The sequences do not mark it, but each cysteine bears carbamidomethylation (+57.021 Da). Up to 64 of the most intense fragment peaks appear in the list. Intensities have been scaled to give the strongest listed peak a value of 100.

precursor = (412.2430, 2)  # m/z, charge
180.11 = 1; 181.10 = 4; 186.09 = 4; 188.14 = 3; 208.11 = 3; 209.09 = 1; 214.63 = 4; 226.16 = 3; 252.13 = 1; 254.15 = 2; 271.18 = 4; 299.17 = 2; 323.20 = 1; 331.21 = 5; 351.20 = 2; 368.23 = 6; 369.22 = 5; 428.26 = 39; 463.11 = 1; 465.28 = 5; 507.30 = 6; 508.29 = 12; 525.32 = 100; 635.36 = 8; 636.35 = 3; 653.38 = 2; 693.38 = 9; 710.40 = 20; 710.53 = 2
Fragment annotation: 331.21 -> y3 +GVR | 428.26 -> y4 +P | 214.63 -> y4++ | 525.32 -> y5 +P | 653.38 -> y6 +Q | 710.40 -> y7 +G | 299.17 -> b3 +LGQ | 508.29 -> y5-NH3 | 636.35 -> y6-NH3 | 693.38 -> y7-NH3 | 271.18 -> a3 | 186.09 -> GQ internal | 252.13 -> PPG internal | 254.15 -> PGV internal | 351.20 -> PPGV internal
Best match: LGQPPGVR [99%]
Mods: none
Monoisotopic mass: 822.4712 Da
Error: +0.3 ppm
Intensity explained: 81%
Bonds covered: 5 of 7
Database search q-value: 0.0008
Source protein: Serine/threonine-protein phosphatase 6 regulatory subunit 1 (PPP6R1, Q9UPN7)
Position in protein: 656-663
Taxon: Homo sapiens
Measured neutral mass: 822.471 Da
Residues whose order the peaks leave open: G6-R8

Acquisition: Sample from Homo sapiens. Sample conditions: strain: Jurkat Flp-In T-REx; material: GFP-trap immunoprecipitate from cell lysate. The digestion used trypsin. Source instrument: Q Exactive. These are deconvoluted peaks, so an ion of higher charge, the precursor included, can appear at its 1+ m/z.